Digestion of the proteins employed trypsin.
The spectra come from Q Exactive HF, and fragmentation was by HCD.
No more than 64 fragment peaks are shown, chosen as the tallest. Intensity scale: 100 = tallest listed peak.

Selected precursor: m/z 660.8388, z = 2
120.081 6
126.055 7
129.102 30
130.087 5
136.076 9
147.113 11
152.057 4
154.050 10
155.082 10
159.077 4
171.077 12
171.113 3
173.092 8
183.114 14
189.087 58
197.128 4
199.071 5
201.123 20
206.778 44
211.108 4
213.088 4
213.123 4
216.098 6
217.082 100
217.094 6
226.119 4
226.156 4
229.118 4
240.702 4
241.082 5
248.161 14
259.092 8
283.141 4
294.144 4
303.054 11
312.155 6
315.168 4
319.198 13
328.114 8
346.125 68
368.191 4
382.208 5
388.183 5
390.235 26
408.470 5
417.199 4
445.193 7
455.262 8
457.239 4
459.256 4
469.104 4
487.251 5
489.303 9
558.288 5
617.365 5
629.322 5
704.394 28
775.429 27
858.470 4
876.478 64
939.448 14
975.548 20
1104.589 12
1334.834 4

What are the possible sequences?
SEEVTASQVAATK
How sure: 0.99
Alternatives: none close

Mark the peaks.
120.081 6 none
126.055 7 none
129.102 30 y1-H2O
130.087 5 y1-NH3
136.076 9 none
147.113 11 y1
152.057 4 none
154.050 10 none
155.082 10 internal TA-H2O
159.077 4 internal AS
171.077 12 none
171.113 3 internal VA
173.092 8 internal TA
183.114 14 internal VT-H2O
189.087 58 a2
197.128 4 none
199.071 5 b2-H2O
201.123 20 internal VT
206.778 44 none
211.108 4 internal EV-H2O
213.088 4 none
213.123 4 none
216.098 6 internal SQ
217.082 100 b2
217.094 6 none
226.119 4 none
226.156 4 none
229.118 4 internal EV
240.702 4 none
241.082 5 internal EE-H2O
248.161 14 y2
259.092 8 internal EE
283.141 4 none
294.144 4 none
303.054 11 none
312.155 6 none
315.168 4 internal SQV
319.198 13 y3
328.114 8 b3-H2O
346.125 68 b3
368.191 4 none
382.208 5 none
388.183 5 internal TASQ
390.235 26 y4
408.470 5 none
417.199 4 a4
445.193 7 b4
455.262 8 none
457.239 4 none
459.256 4 none
469.104 4 none
487.251 5 none
489.303 9 y5
558.288 5 none
617.365 5 y6
629.322 5 none
704.394 28 y7
775.429 27 y8
858.470 4 y9-H2O
876.478 64 y9
939.448 14 none
975.548 20 y10
1104.589 12 y11
1334.834 4 none

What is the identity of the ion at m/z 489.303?
Ion y5 is the peak at m/z 489.303: the last 5 residues (VAATK), charge 1+.

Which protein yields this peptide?
Plectin (PLEC, Q15149), residues 2749 to 2761.

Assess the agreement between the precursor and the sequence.
Since the calculated m/z is 660.8357, the error works out to +4.7 ppm.